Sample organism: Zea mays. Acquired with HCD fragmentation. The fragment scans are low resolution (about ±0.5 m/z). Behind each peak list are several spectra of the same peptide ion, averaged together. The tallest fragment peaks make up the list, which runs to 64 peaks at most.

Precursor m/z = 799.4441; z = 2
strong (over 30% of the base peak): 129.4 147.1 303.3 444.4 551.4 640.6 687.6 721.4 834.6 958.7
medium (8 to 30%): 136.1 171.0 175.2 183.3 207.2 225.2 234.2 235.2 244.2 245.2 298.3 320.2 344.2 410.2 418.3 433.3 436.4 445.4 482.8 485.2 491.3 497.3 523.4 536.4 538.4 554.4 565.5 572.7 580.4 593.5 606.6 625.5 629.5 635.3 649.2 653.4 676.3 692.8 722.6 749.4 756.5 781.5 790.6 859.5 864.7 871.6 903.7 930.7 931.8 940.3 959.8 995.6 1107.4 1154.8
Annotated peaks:
y1 147.1
y2 234.2
y4 444.4
y6 640.6
y13++ 687.6
b2 225.2
b4 433.3
b8 859.5
b9 958.7
b11 1154.8
y1-H2O 129.4
b2-H2O 207.2
b3-H2O 344.2
prec-H2O++ 790.6
y4 iso1 445.4
b9 iso1 959.8
Candidate: SHHANLQAVPVPLSK - confident
Formula: C71H116N22O20
Calculated mass: 1596.8736 Da
Bond coverage: 7 of 14